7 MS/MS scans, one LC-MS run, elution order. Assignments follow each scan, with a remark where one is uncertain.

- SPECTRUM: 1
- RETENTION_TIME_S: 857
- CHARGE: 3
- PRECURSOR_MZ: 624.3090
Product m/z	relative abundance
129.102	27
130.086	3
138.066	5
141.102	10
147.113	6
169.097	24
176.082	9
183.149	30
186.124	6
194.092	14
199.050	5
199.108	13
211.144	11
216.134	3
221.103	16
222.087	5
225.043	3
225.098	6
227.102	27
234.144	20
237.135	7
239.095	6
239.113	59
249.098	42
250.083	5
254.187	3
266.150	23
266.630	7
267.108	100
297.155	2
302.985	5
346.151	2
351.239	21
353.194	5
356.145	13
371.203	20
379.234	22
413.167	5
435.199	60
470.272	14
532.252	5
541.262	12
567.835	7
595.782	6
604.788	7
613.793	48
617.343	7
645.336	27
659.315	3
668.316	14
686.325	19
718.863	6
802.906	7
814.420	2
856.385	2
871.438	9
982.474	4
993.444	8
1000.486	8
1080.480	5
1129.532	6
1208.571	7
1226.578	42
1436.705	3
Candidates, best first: unidentified

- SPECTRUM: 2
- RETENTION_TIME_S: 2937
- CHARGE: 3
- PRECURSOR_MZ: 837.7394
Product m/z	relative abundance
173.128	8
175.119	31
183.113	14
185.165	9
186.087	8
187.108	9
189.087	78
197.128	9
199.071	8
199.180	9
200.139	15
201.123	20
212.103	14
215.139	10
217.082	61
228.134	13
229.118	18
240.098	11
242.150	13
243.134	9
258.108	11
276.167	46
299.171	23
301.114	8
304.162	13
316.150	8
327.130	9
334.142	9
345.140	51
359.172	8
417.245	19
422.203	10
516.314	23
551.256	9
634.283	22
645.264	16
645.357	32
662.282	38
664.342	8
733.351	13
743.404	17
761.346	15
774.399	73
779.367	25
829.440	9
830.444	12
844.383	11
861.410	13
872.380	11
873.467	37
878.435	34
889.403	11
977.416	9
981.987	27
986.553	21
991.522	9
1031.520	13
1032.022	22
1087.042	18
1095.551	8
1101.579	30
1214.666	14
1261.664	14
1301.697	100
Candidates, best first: none found

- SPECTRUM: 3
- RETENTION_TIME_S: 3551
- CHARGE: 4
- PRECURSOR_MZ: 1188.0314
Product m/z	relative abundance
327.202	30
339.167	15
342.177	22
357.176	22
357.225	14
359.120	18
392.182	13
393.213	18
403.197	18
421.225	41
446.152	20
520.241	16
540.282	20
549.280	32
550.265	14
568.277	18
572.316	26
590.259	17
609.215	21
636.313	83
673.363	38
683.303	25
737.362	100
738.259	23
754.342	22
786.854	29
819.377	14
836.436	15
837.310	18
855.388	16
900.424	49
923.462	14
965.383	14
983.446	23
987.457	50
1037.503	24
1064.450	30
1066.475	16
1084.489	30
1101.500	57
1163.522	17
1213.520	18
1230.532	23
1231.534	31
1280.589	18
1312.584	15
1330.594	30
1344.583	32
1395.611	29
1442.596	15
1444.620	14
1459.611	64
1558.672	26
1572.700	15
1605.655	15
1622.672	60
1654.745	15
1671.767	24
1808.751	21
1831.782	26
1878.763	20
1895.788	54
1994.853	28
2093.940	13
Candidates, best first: no confident match

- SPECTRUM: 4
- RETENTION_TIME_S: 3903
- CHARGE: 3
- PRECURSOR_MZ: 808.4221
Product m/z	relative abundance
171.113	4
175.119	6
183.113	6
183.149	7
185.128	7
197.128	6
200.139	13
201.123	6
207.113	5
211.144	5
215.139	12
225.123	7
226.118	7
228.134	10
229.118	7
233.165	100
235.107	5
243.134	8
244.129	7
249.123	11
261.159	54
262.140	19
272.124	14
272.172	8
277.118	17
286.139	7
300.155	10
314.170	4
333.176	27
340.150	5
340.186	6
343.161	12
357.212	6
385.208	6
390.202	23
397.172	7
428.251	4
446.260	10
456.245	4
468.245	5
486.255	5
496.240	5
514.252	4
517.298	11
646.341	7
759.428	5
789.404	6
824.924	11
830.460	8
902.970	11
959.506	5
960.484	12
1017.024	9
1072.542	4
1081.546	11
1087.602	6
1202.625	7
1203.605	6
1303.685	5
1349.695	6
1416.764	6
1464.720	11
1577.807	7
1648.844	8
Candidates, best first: no reliable match

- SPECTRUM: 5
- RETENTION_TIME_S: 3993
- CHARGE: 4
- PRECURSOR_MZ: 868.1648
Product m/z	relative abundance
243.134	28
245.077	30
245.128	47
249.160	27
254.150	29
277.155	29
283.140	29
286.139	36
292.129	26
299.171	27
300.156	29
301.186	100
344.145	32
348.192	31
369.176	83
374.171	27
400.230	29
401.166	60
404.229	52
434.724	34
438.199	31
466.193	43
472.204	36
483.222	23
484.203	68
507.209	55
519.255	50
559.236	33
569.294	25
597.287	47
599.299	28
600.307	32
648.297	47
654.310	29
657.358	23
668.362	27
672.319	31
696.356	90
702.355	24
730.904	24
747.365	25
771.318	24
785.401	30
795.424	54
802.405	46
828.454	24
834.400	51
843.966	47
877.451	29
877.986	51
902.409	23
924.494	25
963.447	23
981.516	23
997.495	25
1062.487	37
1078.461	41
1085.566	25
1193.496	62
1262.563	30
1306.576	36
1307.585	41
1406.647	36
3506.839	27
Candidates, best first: not identified

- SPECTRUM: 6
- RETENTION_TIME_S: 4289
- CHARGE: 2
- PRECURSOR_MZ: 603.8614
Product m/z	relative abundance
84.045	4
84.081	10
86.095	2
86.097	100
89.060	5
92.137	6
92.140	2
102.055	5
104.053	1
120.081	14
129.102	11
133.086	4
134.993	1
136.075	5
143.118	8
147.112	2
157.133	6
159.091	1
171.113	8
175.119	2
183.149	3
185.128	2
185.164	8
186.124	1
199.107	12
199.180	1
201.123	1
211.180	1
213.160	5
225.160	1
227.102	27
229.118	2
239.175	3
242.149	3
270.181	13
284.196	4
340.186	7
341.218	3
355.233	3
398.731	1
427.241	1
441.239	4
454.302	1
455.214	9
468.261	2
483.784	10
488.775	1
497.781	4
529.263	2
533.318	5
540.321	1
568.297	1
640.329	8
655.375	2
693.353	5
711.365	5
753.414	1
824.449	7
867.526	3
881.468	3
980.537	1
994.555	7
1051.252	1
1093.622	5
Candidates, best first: no confident match

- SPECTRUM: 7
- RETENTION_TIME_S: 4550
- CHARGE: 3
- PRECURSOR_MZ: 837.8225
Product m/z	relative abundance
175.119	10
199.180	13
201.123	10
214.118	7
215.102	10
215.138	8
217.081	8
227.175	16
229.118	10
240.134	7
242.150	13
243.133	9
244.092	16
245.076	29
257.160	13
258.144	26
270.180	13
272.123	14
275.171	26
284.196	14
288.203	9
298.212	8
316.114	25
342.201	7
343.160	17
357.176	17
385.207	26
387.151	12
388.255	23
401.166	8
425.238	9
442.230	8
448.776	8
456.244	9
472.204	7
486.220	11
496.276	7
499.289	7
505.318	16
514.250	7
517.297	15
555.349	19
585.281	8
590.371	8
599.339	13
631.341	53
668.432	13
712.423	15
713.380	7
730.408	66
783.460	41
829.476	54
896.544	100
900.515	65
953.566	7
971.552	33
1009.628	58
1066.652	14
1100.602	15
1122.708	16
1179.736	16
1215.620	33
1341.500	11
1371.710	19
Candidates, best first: no reliable match

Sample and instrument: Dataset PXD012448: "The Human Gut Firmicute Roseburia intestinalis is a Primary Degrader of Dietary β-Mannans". Sample from Roseburia intestinalis L1-82. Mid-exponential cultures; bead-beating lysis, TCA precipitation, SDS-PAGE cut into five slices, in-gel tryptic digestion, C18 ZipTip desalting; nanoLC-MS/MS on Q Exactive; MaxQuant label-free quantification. Sample details: strain: L1-82; genome: PRJNA30005; medium: YCFA with 0.5% glucose; time: mid-exponential phase. Proteins were proteolysed with trypsin. Fragmentation: HCD; instrument: Q Exactive.